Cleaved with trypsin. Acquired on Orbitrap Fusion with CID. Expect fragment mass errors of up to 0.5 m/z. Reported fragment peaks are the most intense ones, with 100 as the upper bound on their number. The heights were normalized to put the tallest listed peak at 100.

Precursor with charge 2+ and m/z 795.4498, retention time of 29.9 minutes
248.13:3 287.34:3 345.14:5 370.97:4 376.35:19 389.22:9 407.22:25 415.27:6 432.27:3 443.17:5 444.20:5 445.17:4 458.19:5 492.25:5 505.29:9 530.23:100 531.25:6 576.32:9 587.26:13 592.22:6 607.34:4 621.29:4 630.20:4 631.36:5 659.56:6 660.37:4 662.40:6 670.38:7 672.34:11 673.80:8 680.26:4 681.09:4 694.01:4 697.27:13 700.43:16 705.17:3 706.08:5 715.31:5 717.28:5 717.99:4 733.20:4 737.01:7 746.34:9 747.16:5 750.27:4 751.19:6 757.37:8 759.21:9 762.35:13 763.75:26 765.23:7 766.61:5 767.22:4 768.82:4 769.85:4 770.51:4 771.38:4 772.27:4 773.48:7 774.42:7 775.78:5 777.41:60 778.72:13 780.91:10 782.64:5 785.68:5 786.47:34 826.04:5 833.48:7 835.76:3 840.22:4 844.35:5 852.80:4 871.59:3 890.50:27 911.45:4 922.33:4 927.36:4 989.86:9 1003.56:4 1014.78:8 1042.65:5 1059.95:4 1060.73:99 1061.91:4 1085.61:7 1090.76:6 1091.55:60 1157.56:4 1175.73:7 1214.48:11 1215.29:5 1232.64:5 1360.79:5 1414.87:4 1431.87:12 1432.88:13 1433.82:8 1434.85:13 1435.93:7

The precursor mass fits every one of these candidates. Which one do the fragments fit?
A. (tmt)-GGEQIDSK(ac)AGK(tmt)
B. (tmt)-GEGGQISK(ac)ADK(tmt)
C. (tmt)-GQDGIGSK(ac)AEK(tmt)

Answer C: (tmt)-GQDGIGSK(ac)AEK(tmt). Matches (b and y ions) = 6 for A, 8 for B and 20 for C.

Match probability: 99%
Annotated peaks: [(376.35, "y1"), (415.27, "b2"), (505.29, "y2"), (530.23, "b3"), (531.25, "b3 isotope"), (576.32, "y3"), (587.26, "b4"), (672.34, "a5"), (700.43, "b5"), (746.34, "y4"), (747.16, "y4 isotope"), (757.37, "b6"), (786.47, "p-H2O^2"), (833.48, "y5"), (844.35, "b7"), (890.50, "y6"), (1003.56, "y7"), (1042.65, "y8-H2O"), (1060.73, "y8"), (1061.91, "y8 isotope"), (1085.61, "b9"), (1157.56, "y9-H2O"), (1214.48, "b10"), (1215.29, "b10 isotope")]